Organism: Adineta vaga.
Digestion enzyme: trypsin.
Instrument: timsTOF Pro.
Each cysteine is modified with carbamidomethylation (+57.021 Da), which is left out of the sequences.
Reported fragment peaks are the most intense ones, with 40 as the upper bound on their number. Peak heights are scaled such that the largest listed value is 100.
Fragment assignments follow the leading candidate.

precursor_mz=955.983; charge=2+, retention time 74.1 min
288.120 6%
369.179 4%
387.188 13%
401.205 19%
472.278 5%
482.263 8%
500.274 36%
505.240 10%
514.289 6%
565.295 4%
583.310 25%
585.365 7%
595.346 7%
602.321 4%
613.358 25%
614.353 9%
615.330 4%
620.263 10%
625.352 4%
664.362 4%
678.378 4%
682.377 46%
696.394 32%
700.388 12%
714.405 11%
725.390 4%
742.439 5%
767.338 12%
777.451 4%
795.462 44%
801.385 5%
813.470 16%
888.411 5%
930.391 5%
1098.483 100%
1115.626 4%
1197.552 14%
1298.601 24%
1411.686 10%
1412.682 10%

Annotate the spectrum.
- y4+, 505.240
- y5+ +N(deam), 620.263
- y6+ +F, 767.338
- y7+ +Y, 930.391
- y9+ +PA, 1098.483
- y10+ +V, 1197.552
- y11+ +T, 1298.601
- y12+ +I, 1411.686
- b4+, 401.205
- b5+ +V, 500.274
- b6+ +I, 613.358
- b7+ +T, 714.405
- b8+ +V, 813.470
- b5-H2O+, 482.263
- b6-H2O+, 595.346
- b7-H2O+, 696.394
- b8-H2O+, 795.462
- a5+, 472.278
- a6+, 585.365
- internal SEA, 288.120
- internal SEAV, 387.188
- y12+ isotope, 1412.682

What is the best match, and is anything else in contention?
ISEAVITVPAYFN(deam)DSQR
Confidence in the match: strong

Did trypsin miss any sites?
Missed sites: 0.